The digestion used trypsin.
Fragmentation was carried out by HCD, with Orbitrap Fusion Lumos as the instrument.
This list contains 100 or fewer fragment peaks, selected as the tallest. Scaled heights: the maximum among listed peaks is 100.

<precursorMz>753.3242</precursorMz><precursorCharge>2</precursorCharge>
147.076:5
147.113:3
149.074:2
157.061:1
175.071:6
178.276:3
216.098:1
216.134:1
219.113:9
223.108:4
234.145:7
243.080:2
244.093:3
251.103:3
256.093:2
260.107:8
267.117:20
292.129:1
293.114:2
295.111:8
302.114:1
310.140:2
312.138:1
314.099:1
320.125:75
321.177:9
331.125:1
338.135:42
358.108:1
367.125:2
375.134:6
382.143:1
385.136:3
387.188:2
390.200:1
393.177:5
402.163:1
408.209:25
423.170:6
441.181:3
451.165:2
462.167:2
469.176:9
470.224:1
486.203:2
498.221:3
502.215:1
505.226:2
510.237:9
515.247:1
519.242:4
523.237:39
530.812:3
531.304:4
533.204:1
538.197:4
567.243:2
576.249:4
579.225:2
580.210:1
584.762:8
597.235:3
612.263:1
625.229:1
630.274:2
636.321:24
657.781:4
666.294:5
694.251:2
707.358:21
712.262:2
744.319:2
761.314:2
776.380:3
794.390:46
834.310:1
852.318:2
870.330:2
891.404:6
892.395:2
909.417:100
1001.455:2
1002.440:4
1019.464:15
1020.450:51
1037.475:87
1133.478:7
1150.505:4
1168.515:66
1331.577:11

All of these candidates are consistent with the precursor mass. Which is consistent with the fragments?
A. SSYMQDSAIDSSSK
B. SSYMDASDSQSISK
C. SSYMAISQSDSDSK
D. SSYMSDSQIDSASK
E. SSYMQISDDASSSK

Option A, SSYMQDSAIDSSSK.

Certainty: confident
Fragment matches: 147.113 -> y1, 234.145 -> y2, 321.177 -> y3, 408.209 -> y4, 523.237 -> y5, 636.321 -> y6, 707.358 -> y7, 794.390 -> y8, 909.417 -> y9, 1037.475 -> y10, 519.242 -> y10++, 1168.515 -> y11, 584.762 -> y11++, 1331.577 -> y12, 666.294 -> y12++, 175.071 -> b2, 338.135 -> b3, 469.176 -> b4, 597.235 -> b5, 712.262 -> b6, 870.330 -> b8, 216.134 -> y2-H2O, 390.200 -> y4-H2O, 505.226 -> y5-H2O, 776.380 -> y8-H2O, 891.404 -> y9-H2O, 892.395 -> y9-NH3, 1019.464 -> y10-H2O, 1020.450 -> y10-NH3, 510.237 -> y10-H2O++, 1150.505 -> y11-H2O, 576.249 -> y11-NH3++, 657.781 -> y12-NH3++, 157.061 -> b2-H2O, 320.125 -> b3-H2O, 451.165 -> b4-H2O, 579.225 -> b5-H2O, 580.210 -> b5-NH3, 694.251 -> b6-H2O, 852.318 -> b8-H2O, 147.076 -> a2, 310.140 -> a3, 441.181 -> a4, 744.319 -> precursor-H2O++, 216.098 -> internal-QD-CO, 223.108 -> internal-SY-CO, 244.093 -> internal-QD, 251.103 -> internal-SY, 260.107 -> internal-MQ, 267.117 -> internal-YM-CO, 295.111 -> internal-YM, 331.125 -> internal-QDS, 375.134 -> internal-MQD, 382.143 -> internal-SYM, 387.188 -> internal-DSAI, 402.163 -> internal-QDSA, 423.170 -> internal-YMQ, 462.167 -> internal-MQDS, 538.197 -> internal-YMQD